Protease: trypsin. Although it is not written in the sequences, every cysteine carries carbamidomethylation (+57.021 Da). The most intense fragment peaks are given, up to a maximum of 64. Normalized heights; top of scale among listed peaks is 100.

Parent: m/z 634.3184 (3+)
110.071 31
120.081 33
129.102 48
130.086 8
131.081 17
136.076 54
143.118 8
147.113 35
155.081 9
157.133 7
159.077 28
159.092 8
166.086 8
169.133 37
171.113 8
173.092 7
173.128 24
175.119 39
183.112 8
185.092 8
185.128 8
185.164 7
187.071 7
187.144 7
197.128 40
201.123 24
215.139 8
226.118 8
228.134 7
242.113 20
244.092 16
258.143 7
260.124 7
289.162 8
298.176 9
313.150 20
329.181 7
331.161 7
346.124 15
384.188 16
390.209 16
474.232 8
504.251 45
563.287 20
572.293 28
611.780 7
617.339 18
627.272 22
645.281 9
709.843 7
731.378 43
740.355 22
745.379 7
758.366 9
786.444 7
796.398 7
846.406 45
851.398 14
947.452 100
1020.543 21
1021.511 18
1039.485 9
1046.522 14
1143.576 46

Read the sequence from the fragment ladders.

Converting the precursor at m/z 634.3184 (3+) to neutral mass gives 1899.933 Da.

y ladder from the C-terminus, baseline water + proton = 19.018:
y1 175.119: +156.101 = R
y(n) 289.162: +114.043 = maybe N, or G + G
y(n) 390.209: +101.047 = T
y(n) 504.251: +114.042 = N
y(n) 617.339: +113.088 = L/I
y(n) 731.378: +114.039 = N
y(n) 846.406: +115.028 = maybe D
y(n) 947.452: +101.046 = T
y(n) 1046.522: +99.070 = V
y(n) 1143.576: +97.054 = P
What remains between the final y ion and the whole peptide (MH+)? 757.36 = a gap of unknown composition

The b series goes from the N-terminus, and its starting value is a proton (1.007):
b2 159.077: +158.070 = a mass that would fit A + S, or G + T
b3 260.124: +101.047 = T
b4 331.161: +71.037 = A
b(n) 645.281: +314.120 = a mass that would fit Q + W
b(n) 758.366: +113.085 = L/I

From these steps alone: {158.070}TA{314.120}LPVT{115.028}NLNT{114.043}R. Any L could be I.

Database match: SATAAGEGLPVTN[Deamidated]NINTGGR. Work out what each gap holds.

SA weighs 158.069, for the gap of 158.070.
AGEG weighs 314.123, for the gap of 314.120.
N[Deamidated] weighs 115.027, for the gap of 115.028.
GG weighs 114.043, for the gap of 114.043.
Whole peptide: calculated 1899.929 Da, measured 1899.933.

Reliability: secure, 98%
Peak annotations: [(131.081, "a2"), (143.118, "internal-GL-28"), (155.081, "internal-AT-18"), (159.077, "b2"), (169.133, "internal-PV-28"), (171.113, "internal-GL"), (173.092, "internal-AT"), (173.128, "internal-VT-28"), (175.119, "y1"), (183.112, "internal-VT-18"), (187.071, "internal-GE"), (197.128, "internal-PV"), (201.123, "internal-VT"), (228.134, "internal-NI"), (242.113, "b3-18"), (244.092, "internal-GEG"), (260.124, "b3"), (289.162, "y3"), (298.176, "internal-PVT"), (313.150, "b4-18"), (329.181, "internal-INT"), (331.161, "b4"), (384.188, "b5-18"), (390.209, "y4"), (474.232, "y9^2"), (504.251, "y5"), (563.287, "y11-18^2"), (572.293, "y11^2"), (617.339, "y6"), (627.272, "b8-18"), (645.281, "b8"), (731.378, "y7"), (740.355, "b9-18"), (758.366, "b9"), (846.406, "y8"), (947.452, "y9"), (1046.522, "y10"), (1143.576, "y11")]